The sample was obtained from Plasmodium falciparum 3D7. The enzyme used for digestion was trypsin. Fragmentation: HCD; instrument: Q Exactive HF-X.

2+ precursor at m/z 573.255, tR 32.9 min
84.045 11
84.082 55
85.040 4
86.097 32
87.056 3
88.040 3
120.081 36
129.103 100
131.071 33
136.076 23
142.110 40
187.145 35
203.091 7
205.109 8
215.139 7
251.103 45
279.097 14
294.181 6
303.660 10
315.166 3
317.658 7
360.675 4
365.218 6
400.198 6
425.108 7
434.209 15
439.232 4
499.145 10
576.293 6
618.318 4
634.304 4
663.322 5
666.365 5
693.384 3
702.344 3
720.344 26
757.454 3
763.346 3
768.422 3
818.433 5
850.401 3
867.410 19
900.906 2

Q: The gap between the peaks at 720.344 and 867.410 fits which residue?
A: Between the peaks lies a gap of 147.066, matching phenylalanine (F), for which the residue mass is 147.068.

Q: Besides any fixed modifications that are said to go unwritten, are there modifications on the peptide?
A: No modifications to list.

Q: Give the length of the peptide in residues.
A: Residues: 9.

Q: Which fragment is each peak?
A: {"y3+": 439.232, "y4+": 576.293, "y5+": 663.322, "y6+": 720.344, "y6++": 360.675, "y7+": 867.410, "y7++": 434.209, "b2+": 279.097, "a1+": 88.040, "a2+": 251.103, "immonium F": 120.081, "immonium Y": 136.076}

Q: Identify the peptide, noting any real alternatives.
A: DYFGSHTYR
Confidence: almost certain
Alternatives: none close